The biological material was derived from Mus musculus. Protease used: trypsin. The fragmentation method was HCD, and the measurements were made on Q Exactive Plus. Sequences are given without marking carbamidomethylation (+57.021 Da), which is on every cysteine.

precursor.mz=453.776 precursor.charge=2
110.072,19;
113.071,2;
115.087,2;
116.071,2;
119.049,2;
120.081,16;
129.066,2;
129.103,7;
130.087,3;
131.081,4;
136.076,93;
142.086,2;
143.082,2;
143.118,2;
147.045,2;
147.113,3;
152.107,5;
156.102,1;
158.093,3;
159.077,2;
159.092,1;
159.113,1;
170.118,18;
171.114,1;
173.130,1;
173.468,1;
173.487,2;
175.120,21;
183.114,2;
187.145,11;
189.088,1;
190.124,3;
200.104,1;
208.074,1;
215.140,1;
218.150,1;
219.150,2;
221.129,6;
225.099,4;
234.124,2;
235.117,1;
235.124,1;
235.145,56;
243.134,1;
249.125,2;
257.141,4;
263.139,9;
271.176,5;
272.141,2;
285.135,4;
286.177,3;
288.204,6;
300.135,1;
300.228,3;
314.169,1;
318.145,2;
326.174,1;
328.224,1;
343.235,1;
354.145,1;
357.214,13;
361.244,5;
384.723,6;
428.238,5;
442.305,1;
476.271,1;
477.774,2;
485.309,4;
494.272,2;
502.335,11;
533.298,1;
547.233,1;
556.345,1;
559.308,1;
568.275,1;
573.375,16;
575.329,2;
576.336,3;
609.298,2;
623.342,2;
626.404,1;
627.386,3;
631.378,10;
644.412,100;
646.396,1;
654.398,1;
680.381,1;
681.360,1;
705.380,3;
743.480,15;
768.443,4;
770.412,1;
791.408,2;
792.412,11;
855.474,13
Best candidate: YVAAK[hydroxyisobutyryl]IR
Certainty: 0.90
Also possible: -
Molecular formula: C42H71N11O11
Monoisotopic mass: 905.5335 Da
Explained intensity: 60%
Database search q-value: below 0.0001
Protein: Prolyl endopeptidase-like (Prepl, Q8C167)
Protein positions: 167-173
Taxon: Mus musculus
Explained peaks: y5 (644.41), imm(Y) (136.08), a2 (235.15), y1 (175.12), y4 (573.38), y6 (743.48), int. AAK[hydroxyisobutyryl] (357.21), y3 (502.34), b2 (263.14), y2 (288.20), y2-NH3 (271.18), y3-NH3 (485.31), int. AK[hydroxyisobutyryl] (286.18), int. K[hydroxyisobutyryl]I-CO (300.23), y1-NH3 (158.09), y5-NH3 (627.39), int. VA-CO (143.12), int. AA-CO (115.09), int. AA (143.08), int. VA (171.11), y4-NH3 (556.35), int. K[hydroxyisobutyryl]I (328.22)